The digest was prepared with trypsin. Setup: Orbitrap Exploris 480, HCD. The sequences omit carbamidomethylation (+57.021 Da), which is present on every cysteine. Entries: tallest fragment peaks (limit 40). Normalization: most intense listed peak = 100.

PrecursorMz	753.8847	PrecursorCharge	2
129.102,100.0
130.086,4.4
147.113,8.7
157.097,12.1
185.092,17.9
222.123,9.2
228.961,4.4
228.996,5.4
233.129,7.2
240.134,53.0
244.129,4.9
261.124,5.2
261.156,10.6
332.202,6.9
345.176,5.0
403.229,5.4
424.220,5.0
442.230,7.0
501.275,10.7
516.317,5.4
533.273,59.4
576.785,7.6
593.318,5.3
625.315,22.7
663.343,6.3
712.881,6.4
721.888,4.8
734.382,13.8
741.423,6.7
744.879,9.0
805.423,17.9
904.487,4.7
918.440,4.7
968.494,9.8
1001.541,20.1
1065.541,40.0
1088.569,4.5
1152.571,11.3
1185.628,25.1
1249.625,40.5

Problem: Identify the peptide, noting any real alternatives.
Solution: EKPSPYAAM[+15.9949]LAANK 99%

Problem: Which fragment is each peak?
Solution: 129.102 y1-H2O; 130.086 y1-NH3; 147.113 y1; 157.097 int. PS-CO; 185.092 int. PS; 233.129 int. PY-CO; 240.134 b2-H2O; 244.129 y2-NH3; 261.124 int. PY; 261.156 y2; 403.229 y4; 424.220 b4-H2O; 442.230 b4; 501.275 y10-CH4SO 2+; 516.317 y5; 533.273 y10 2+; 576.785 y11 2+; 593.318 y12-CH4SO 2+; 625.315 y12 2+; 663.343 y6; 721.888 prec-CH4SO 2+; 734.382 y7; 741.423 y8-CH4SO; 744.879 prec-H2O 2+; 805.423 y8; 904.487 y9-CH4SO; 968.494 y9; 1001.541 y10-CH4SO; 1065.541 y10; 1088.569 y11-CH4SO; 1152.571 y11; 1185.628 y12-CH4SO; 1249.625 y12

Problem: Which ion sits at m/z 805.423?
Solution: m/z 805.423 is y8: the last 8 residues (AAMLAANK), charge 1+.

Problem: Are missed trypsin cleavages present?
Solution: No.

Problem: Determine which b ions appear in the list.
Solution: b4.